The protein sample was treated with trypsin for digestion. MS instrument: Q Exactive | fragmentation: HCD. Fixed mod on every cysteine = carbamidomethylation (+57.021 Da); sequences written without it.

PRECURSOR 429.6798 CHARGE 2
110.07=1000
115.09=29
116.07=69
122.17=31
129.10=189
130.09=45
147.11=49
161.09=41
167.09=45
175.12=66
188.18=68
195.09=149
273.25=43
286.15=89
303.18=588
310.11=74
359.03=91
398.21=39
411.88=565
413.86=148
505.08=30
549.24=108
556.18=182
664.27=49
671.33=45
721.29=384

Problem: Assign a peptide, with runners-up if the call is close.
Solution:
1. HGDMDQR (high)

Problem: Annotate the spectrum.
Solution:
110.07: imm. H
167.09: a2
175.12: y1
195.09: b2
286.15: y2-17
303.18: y2
310.11: b3
549.24: y4
556.18: b5
664.27: y5
721.29: y6

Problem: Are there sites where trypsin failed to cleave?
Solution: Count: 0.

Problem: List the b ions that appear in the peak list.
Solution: b2, b3 and b5.

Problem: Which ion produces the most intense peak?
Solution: mz=110.07; ion=imm. H; description=the immonium ion of histidine